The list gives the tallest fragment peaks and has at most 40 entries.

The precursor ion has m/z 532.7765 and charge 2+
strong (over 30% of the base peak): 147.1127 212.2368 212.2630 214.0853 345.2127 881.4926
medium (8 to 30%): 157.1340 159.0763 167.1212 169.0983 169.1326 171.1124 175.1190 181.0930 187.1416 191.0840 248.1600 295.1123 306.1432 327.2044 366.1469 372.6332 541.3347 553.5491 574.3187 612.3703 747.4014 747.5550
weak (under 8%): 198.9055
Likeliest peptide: SAFM(ox)APVPTK (prob. 0.99)
Modifications: oxidation on M4 | Intensity explained: 41% | Bond coverage: 7 of 9 | From protein: Retinoic acid-induced protein 1 (RAI1, Q7Z5J4) | Residues: 1226-1235 | Protein's organism: Homo sapiens | Observed mass: 1063.538 Da | Order not shown by the fragments: S1-A2, P6-V7
Peak annotations: y1 (147.1127), y2 (248.1600), y3 (345.2127), y5 (541.3347), y6 (612.3703), b2 (159.0763), b3 (306.1432), y3-H2O (327.2044), int. AFM(ox) (366.1469)

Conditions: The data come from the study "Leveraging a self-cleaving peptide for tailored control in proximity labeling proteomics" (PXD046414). Species sampled: Homo sapiens. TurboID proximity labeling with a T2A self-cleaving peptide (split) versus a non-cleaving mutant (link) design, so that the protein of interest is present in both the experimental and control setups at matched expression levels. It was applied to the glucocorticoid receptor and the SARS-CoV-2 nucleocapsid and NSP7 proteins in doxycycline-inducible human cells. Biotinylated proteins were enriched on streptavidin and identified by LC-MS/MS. Experimental condition: material: cells; extract: streptavidin pull-down of biotinylated proteins. Digestion enzyme: trypsin. The peptides were measured on Q Exactive HF. Fragments with a clear isotope pattern were recalculated as singly charged ions.